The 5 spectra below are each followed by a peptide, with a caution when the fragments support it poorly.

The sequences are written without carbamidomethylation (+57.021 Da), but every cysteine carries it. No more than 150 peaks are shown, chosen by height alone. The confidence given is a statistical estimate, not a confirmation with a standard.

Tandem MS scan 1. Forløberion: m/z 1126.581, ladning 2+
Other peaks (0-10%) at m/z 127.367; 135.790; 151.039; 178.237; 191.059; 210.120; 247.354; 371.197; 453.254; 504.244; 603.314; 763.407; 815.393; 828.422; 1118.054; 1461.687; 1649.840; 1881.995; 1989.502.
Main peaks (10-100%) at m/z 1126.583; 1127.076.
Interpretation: LQEVQELAEQLRPDAEVER
Match probability: 60%
Annotation:
mz,ion
371.197,b3
603.314,y5
763.407,y13++
815.393,y7
1118.054,prec-NH3++
1126.583,prec++
1127.076,prec++ isotope
1649.840,b14
1881.995,y16

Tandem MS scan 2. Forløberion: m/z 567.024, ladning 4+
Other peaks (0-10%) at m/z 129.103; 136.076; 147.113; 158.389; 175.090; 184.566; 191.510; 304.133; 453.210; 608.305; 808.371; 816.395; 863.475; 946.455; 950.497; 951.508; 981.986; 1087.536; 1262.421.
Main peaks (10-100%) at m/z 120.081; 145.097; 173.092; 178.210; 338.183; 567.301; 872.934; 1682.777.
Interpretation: TAMAFLQDYHHSPSILDYR
Match probability: 90%
Modifications: none | Monoisotopic mass: 2264.0684 Da | Explained intensity: 44% | Species: Trichoplusia ni | Order not fixed by the main ion series: T1-A2, A4-H11, S12-L16, Y18-R19
Annotation:
mz,ion
120.081,F immonium
136.076,Y immonium
145.097,a2
173.092,b2
304.133,b3
338.183,y2
453.210,y3
950.497,y8
951.508,y8 isotope
1682.777,b15-NH3

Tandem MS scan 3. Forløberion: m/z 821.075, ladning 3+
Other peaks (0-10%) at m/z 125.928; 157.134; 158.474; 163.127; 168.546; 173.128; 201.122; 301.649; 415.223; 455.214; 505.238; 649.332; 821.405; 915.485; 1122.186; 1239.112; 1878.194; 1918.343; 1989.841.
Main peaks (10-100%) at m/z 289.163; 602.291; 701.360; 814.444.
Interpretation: ALETAYLSPELDDQTLVPTDGGR
Match probability: 90%
Modifications: none | Monoisotopic mass: 2460.2020 Da | Explained intensity: 82% | Species: Trichoplusia ni | Order not fixed by the main ion series: A1-T4, A5-Q14, T19-D20, G21-R23
Annotation:
mz,ion
157.134,a2
173.128,int. LS-CO
201.122,int. LS
289.163,y3
301.649,y6++
415.223,b4
455.214,int. PELD
505.238,y5
602.291,y6
701.360,y7
814.444,y8
915.485,y9

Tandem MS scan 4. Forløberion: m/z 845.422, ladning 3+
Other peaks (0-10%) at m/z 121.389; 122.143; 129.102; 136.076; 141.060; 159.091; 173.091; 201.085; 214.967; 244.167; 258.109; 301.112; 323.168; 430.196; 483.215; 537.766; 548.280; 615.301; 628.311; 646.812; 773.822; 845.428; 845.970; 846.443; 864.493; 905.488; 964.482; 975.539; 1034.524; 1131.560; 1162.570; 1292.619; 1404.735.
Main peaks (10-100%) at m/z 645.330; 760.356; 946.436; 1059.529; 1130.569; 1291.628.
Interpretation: AEQTAYKLEQEIALWDPSTNAR
Match probability: 99%
Modifications: none | Monoisotopic mass: 2533.2449 Da | Explained intensity: 85% | Species: Trichoplusia ni | Order not fixed by the main ion series: A1-E2, Q3-T4, A5-L8, S18-R22
Annotation:
mz,ion
136.076,Y immonium
159.091,W immonium
173.091,a2
201.085,b2
258.109,int. EQ
323.168,y6++
430.196,b4
483.215,b5-H2O
548.280,y5
628.311,y6-NH3
645.330,y6
760.356,y7
845.428,prec+++
905.488,b8
946.436,y8
1034.524,b9
1059.529,y9
1130.569,y10
1162.570,b10
1291.628,b11

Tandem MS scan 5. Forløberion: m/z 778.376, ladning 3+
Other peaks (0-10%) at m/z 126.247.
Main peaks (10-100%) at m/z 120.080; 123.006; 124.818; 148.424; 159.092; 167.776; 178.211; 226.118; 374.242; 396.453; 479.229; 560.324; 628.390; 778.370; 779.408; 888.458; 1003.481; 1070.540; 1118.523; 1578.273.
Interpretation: LQTTLLAEESEDDDAAAWVQK
Match probability: 90%
Modifications: none | Monoisotopic mass: 2332.1071 Da | Explained intensity: 25% | Species: Trichoplusia ni | Order not fixed by the main ion series: L1-E11, D14-A17, V19-K21
Annotation:
mz,ion
159.092,W immonium
374.242,y3
560.324,y4
888.458,y8
1003.481,y9
1118.523,y10

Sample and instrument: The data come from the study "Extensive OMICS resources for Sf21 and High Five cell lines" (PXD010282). The study covers Spodoptera frugiperda and Trichoplusia ni. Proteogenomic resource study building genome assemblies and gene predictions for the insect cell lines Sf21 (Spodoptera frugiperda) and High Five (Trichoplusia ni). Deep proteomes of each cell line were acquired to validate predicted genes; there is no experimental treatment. Proteolysis was carried out with trypsin. These are deconvoluted peaks, so an ion of higher charge, the precursor included, can appear at its 1+ m/z.